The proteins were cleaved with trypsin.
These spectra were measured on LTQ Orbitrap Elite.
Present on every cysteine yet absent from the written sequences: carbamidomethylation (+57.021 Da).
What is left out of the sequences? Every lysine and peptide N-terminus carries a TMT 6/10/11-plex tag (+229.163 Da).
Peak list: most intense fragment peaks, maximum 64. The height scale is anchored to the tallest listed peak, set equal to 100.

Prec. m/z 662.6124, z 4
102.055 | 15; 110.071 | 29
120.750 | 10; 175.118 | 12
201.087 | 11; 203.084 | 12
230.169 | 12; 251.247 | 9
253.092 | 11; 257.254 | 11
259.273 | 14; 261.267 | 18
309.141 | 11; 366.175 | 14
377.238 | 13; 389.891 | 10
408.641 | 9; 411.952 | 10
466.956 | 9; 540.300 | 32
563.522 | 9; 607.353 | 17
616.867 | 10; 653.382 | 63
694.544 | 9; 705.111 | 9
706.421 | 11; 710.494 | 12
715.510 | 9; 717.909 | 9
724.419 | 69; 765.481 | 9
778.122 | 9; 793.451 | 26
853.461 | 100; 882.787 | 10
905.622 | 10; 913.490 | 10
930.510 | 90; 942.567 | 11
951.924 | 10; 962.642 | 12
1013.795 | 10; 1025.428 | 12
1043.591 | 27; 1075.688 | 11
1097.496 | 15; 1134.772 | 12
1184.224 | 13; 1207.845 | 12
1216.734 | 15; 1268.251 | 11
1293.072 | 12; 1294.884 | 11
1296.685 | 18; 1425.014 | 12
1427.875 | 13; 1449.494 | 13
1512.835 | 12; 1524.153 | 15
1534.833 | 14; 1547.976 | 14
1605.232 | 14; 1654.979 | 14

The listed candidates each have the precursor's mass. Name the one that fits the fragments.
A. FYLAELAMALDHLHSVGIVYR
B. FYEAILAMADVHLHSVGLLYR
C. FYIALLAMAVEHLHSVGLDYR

Option A, FYLAELAMALDHLHSVGIVYR.

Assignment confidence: 0.99
Assignments: 853.461 [b5], 930.510 [y8], 724.419 [b4], 653.382 [b3], 540.300 [b2], 110.071 [imm H], 1043.591 [y9], 793.451 [y7], 607.353 [y5], 102.055 [imm E], 366.175 [int. LDH], 377.238 [b1], 230.169 [tag ion], 203.084 [int. AM], 175.118 [y1], 201.087 [int. AE], 253.092 [int. DH], 706.421 [y6], 913.490 [y8-NH3]